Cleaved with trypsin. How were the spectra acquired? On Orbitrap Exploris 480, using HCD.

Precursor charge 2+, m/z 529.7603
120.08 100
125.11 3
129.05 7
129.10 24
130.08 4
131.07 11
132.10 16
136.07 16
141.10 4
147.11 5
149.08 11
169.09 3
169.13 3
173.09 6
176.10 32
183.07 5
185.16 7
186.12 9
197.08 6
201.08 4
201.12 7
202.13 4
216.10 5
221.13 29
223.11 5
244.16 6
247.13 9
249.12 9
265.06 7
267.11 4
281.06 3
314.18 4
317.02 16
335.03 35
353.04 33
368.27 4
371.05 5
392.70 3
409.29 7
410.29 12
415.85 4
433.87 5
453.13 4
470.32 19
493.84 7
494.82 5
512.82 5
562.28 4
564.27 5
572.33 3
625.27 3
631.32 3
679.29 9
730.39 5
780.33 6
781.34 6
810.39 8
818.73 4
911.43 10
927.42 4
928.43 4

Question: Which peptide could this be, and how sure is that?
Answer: FTGKQSYDL
Confidence in the match: 99%
Alternative assignments: none found

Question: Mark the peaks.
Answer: 120.08 imm(F) | 132.10 y1 | 136.07 imm(Y) | 221.13 a2 | 247.13 y2 | 249.12 b2 | 314.18 internal GKQ | 625.27 y5 | 810.39 y7 | 911.43 y8 | 927.42 b8

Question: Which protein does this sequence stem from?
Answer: Photosystem I reaction center subunit II-1, chloroplastic (psaD1, Q9S7H1), residues 200 to 208; the same sequence is also encoded elsewhere (other genes: 3).

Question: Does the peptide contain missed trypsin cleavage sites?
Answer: 1 altogether: after K4.